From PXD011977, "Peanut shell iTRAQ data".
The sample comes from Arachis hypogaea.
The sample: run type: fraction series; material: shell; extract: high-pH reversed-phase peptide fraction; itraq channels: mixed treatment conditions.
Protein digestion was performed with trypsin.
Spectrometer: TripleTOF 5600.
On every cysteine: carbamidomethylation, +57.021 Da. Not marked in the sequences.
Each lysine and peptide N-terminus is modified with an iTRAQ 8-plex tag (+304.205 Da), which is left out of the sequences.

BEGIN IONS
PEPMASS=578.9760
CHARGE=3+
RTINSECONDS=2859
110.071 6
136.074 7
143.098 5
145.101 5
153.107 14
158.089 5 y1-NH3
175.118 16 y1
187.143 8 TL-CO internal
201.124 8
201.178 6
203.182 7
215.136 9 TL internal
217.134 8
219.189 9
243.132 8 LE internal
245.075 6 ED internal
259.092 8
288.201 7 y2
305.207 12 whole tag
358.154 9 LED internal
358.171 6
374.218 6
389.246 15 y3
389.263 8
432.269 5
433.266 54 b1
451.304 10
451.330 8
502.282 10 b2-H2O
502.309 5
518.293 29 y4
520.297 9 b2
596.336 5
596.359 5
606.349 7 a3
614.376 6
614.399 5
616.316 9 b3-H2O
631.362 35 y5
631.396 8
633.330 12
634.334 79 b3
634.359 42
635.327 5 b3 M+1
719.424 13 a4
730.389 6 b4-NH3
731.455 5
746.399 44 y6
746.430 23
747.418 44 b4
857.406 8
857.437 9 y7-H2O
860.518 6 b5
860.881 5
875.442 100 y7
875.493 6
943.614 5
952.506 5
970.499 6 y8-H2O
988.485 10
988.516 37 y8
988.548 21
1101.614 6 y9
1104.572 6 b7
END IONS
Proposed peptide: QSNILEDLETLR (prob. 0.99)
Elemental formula: C67[13C]7H127N20[15N]O26 | Monoisotopic mass: 1733.9466 Da | Precursor error: -23.3 ppm | Matched intensity: 67% | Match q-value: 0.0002 | Observed mass: 1733.906 Da | Residues whose order the peaks leave open: none